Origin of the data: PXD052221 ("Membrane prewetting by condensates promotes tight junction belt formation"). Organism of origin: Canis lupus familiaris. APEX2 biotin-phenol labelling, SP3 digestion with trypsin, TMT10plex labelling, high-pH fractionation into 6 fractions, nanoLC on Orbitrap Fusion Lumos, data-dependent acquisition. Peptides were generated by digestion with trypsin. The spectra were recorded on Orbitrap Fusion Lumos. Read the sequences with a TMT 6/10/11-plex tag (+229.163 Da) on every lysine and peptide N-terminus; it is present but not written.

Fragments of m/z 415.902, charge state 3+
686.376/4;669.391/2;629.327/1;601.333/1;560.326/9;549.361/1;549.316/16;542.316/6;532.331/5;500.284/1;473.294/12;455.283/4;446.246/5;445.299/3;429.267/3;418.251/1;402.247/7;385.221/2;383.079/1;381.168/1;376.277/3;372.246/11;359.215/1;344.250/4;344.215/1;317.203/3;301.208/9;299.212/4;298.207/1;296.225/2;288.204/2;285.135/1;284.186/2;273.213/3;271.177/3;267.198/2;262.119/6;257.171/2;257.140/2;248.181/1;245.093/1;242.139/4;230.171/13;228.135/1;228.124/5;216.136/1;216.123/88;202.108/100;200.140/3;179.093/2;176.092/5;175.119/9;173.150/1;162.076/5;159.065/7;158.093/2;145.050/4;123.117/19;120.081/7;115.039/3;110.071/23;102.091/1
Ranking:
  AATSHFNIR | 0.99
Elemental formula: C52[13C]4H89N16[15N]O15
Matched intensity: 34%
Cleavages seen: 8 of 8
From protein: N-acetylgalactosamine kinase (GALK2, A0A8C0MLJ8)
Organism: Canis lupus
Neutral mass: 1244.684 Da
Ions assigned: [(110.071, "imm(H)"), (120.081, "imm(F)"), (158.093, "y1-NH3"), (175.119, "y1"), (230.171, "cleaved tag"), (271.177, "y2-NH3"), (273.213, "a1"), (288.204, "y2"), (301.208, "b1"), (344.250, "a2"), (372.246, "b2"), (385.221, "y3-NH3"), (402.247, "y3"), (445.299, "a3"), (455.283, "b3-H2O"), (473.294, "b3"), (532.331, "a4"), (542.316, "b4-H2O"), (549.316, "y4"), (560.326, "b4"), (686.376, "y5")]